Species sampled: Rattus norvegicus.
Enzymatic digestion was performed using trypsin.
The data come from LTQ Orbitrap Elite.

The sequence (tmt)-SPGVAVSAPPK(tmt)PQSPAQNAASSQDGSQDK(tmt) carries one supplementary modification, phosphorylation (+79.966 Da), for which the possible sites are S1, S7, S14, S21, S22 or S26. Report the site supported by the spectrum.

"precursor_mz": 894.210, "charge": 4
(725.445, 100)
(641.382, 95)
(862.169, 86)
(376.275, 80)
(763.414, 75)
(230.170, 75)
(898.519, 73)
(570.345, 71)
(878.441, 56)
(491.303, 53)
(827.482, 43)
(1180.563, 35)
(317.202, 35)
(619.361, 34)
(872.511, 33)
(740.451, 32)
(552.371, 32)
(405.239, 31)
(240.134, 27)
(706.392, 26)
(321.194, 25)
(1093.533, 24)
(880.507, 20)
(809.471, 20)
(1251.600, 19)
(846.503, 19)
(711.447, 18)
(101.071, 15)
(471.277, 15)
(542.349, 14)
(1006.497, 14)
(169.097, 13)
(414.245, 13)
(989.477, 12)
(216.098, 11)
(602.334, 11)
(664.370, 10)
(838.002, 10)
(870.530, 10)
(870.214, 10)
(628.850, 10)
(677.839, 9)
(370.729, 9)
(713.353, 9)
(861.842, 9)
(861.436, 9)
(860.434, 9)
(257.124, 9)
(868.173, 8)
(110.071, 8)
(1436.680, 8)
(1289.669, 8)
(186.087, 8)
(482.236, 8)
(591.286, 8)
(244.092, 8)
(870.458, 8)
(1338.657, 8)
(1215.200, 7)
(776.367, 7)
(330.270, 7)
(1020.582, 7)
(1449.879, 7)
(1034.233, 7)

The peptide is (tmt)-SPGVAVSAPPK(tmt)PQS(ph)PAQNAASSQDGSQDK(tmt), with the modification on S14. Fits S14, not S7: b11++ at 725.445, b7+ at 827.482 and b8+ at 898.519. The assignment to S14 agrees with y9+ at 1180.563, y10+ at 1251.600 and y12+ at 1436.680, while the assignment to S21 does not. S14, not S22, is consistent with y8+ at 1093.533, y9+ at 1180.563 and y10+ at 1251.600.

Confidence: near certain, 99%
Matched peaks: 376.28 (y1+); 491.30 (y2+); 619.36 (y3+); 706.39 (y4+); 763.41 (y5+); 878.44 (y6+); 1006.50 (y7+); 1093.53 (y8+); 1180.56 (y9+); 1251.60 (y10+); 1436.68 (y12+); 1338.66 (y21++); 317.20 (b1+); 471.28 (b3+); 570.35 (b4+); 641.38 (b5+); 740.45 (b6+); 827.48 (b7+); 898.52 (b8+); 1449.88 (b11+); 725.45 (b11++); 838.00 (b13++); 602.33 (y3-NH3+); 989.48 (y7-NH3+); 1289.67 (y21-H3PO4++); 809.47 (b7-H2O+); 880.51 (b8-H2O+); 872.51 (b14-H3PO4++); 1020.58 (b17-H3PO4++); 542.35 (a4+); 870.53 (a8+); 169.10 (internal AP); 186.09 (internal NA); 216.10 (internal SQ); 244.09 (internal QD); 257.12 (internal NAA); 482.24 (internal PAQNA); 552.37 (internal PPK(tmt)); 101.07 (imm(Q)); 230.17 (whole tag)